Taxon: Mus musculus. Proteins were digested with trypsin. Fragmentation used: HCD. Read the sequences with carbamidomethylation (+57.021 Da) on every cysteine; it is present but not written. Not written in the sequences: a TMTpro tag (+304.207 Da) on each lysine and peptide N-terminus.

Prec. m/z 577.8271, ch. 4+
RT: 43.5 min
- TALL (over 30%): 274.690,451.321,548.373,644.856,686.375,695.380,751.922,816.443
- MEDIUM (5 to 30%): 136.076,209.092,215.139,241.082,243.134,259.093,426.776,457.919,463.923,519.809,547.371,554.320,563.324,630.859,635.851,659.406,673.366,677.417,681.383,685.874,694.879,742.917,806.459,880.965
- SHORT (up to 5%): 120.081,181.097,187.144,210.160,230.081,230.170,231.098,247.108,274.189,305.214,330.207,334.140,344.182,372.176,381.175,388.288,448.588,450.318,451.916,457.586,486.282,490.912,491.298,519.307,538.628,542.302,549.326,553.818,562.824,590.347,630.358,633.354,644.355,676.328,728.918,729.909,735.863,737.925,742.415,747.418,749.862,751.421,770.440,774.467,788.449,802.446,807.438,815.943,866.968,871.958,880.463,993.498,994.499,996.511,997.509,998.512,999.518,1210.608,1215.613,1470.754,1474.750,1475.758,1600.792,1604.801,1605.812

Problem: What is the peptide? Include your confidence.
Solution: KDEGSYTLEEPK (0.99)

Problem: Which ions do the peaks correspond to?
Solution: [(136.076, "Imm-Y"), (187.144, "internal TL-CO"), (215.139, "internal TL"), (231.098, "internal EE-CO"), (241.082, "internal EE-H2O"), (243.134, "internal LE"), (259.093, "internal EE"), (274.690, "y_2++"), (305.214, "cleaved tag"), (330.207, "y_3-H2O++"), (344.182, "internal TLE"), (372.176, "internal LEE"), (426.776, "b_2++"), (451.321, "y_1"), (491.298, "b_3++"), (519.809, "b_4++"), (548.373, "y_2"), (554.320, "b_5-H2O++"), (563.324, "b_5++"), (635.851, "y_8++"), (644.856, "b_6++"), (659.406, "y_3-H2O"), (677.417, "y_3"), (686.375, "b_7-H2O++"), (695.380, "b_7++"), (742.917, "b_8-H2O++"), (751.922, "b_8++"), (788.449, "y_4-H2O"), (806.459, "y_4"), (807.438, "b_9-H2O++"), (816.443, "b_9++"), (871.958, "b_10-H2O++"), (880.965, "b_10++")]

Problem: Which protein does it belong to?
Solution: Syndecan-3 (Sdc3, Q64519), residues 414 to 425.